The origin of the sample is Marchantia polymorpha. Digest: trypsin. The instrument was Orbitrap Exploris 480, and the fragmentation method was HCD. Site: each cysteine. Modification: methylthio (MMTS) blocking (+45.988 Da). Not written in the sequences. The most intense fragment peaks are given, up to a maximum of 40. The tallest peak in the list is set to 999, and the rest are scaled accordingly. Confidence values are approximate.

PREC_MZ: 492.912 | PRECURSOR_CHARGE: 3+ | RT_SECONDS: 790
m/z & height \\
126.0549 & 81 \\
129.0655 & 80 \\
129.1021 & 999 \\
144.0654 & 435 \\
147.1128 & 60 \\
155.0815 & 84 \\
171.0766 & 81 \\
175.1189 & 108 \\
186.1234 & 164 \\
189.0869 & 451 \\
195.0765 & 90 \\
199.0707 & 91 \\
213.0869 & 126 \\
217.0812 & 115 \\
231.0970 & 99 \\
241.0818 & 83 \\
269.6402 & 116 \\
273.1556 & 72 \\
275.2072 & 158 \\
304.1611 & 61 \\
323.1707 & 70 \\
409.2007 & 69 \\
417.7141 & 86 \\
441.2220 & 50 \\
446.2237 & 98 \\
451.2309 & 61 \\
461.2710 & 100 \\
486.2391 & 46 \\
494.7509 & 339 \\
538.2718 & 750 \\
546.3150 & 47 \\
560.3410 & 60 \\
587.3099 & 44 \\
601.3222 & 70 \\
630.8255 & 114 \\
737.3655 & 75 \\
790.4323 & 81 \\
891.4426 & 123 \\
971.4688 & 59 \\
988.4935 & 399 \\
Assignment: DTSGKPGPAQPHER (prob. 99%)
Elemental formula: C61H97N21O22 | Share of listed intensity explained: 58% | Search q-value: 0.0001 | Measured neutral mass: 1475.714 Da
Peak identities: {"155.08": "internal PG", "175.12": "y1+", "186.12": "internal GK", "189.09": "a2+", "199.07": "b2-H2O+", "217.08": "b2+", "269.64": "y4++", "273.16": "internal SGK", "304.16": "y2+", "323.17": "internal PGPA", "409.20": "y7-NH3++", "417.71": "y7++", "441.22": "y3+", "446.22": "y8++", "451.23": "internal PGPAQ", "486.24": "y9-NH3++", "494.75": "y9++", "538.27": "y4+", "587.31": "y11++", "630.83": "y12++", "737.37": "y6+", "891.44": "y8+", "971.47": "y9-NH3+", "988.49": "y9+"}